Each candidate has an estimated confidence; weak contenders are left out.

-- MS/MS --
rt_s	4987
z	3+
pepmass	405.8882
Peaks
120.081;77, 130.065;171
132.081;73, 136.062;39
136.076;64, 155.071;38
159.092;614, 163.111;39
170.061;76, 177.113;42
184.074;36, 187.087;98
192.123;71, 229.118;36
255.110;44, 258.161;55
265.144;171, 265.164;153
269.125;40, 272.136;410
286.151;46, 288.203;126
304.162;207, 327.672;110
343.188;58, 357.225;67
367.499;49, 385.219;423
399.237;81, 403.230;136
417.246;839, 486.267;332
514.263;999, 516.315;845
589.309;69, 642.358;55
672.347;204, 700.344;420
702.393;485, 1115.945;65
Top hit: RDLEWVERL
Certainty: 99%
Competing matches: nothing close
Molecular formula: C54H86N16O16
Monoisotopic mass: 1214.6408 Da
Share of listed intensity explained: 76%
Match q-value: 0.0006
Protein: Probable rRNA-processing protein EBP2 (EBNA1BP2, Q99848)
Species: Homo sapiens
Stretches of unproven order: R1-D2, R8-L9
Peak assignments: 514.263 [b4], 516.315 [y4], 417.246 [y3], 159.092 [imm(W)], 702.393 [y5], 385.219 [b3], 700.344 [b5], 272.136 [b2], 486.267 [a4], 672.347 [a5], 288.203 [y2], 399.237 [y3-H2O], 357.225 [a3], 343.188 [y5-NH3^2], 286.151 [int. ER], 255.110 [b2-NH3], 229.118 [int. DL]

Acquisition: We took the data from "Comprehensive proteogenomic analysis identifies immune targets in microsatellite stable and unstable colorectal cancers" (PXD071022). The biological source of the sample is Homo sapiens. Enzyme field: none; sample not digested. The mass spectrometer was Orbitrap Ascend.